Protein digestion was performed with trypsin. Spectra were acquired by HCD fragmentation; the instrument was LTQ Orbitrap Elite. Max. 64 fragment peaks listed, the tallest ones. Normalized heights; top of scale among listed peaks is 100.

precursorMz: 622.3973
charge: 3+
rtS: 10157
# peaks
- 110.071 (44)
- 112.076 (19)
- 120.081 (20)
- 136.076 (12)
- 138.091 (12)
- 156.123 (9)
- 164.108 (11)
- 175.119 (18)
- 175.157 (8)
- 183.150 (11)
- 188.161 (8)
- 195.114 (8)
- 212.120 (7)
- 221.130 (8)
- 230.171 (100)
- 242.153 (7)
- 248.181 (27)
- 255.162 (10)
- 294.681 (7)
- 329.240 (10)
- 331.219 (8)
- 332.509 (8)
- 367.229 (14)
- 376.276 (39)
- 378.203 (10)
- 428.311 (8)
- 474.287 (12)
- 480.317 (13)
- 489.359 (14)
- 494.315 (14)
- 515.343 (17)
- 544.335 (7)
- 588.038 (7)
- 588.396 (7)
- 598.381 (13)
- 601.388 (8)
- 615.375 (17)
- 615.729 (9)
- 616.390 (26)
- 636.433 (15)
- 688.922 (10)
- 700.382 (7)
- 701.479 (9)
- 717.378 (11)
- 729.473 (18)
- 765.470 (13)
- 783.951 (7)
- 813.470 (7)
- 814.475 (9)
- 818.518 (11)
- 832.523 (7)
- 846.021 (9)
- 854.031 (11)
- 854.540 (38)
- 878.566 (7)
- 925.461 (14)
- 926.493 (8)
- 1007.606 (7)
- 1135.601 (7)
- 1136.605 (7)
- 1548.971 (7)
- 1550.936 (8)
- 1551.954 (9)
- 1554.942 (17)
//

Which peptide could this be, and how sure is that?
(+229.16)-TGLK(+229.16)ELEFLK(+229.16)
Reliability: 99%

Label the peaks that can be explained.
F immonium (120.08); whole tag (230.17); b1 (331.22); y1 (376.28); y2 (489.36); b5^2 (494.32); b7^2 (615.38); parent-18^3 (616.39); y3 (636.43); b8^2 (688.92); y4 (765.47); y5 (878.57); y6 (1007.61)

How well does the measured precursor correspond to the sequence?
The calculated m/z is 622.3954, so the error is +3.1 ppm.

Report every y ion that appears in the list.
y1, y2, y3, y4, y5 and y6.

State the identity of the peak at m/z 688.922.
m/z 688.922, ion b8^2, the first 8 residues (TGLKELEF), charge 2+.